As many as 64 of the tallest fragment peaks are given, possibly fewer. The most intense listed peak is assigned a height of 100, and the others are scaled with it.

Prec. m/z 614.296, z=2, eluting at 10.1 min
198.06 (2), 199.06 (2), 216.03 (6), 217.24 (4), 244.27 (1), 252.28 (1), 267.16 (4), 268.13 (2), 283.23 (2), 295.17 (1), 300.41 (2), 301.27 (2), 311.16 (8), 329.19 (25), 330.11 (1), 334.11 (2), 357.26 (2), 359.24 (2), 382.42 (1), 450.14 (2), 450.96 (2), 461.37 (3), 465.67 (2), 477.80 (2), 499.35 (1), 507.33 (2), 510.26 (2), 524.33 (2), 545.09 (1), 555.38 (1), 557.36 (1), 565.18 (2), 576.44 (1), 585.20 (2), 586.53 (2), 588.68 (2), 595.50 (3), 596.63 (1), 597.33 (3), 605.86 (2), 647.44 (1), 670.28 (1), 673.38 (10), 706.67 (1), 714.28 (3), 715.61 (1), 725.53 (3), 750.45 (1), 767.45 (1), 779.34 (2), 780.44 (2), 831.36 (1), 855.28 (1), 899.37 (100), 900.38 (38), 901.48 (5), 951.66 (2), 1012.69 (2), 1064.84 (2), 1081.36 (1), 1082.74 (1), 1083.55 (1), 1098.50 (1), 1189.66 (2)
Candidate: NTLPEPDGQEK
Confidence in the match: 99%
Molecular formula: C51H82N14O21
Theoretical neutral mass: 1226.5779 Da
Bond coverage: 4 of 10
From protein: Caprin family member 2 (Caprin2, A0ABK0M449)
Protein positions: 411-421
Order taken from the database: N1-T2, P4-E5, P6-D7, G8-K11
Fragment assignments: y4 461.37, y6 673.38, y8 899.37, b2 216.03, b3 329.19, b2-18 198.06, b3-18 311.16, y8 isotope 900.38

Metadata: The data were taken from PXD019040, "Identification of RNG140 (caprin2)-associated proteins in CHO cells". Sample from Rattus norvegicus. Anti-GFP agarose immunoprecipitation from cell lysates, PBS washes, SDS-PAGE with Coomassie staining, excision of gel slices, in-gel trypsin digestion, LC-MS/MS on an LTQ Orbitrap Elite. Experimental condition: strain: CHO; material: cells; genotype: stable expression of RNG140-GFP; treatment: anti-GFP immunoprecipitation; extract: immunoprecipitate, in-gel trypsin digest. The peptides result from digestion with trypsin. Data acquired on LTQ Orbitrap Elite. Fragment masses are of low resolution, good to about 0.5 m/z.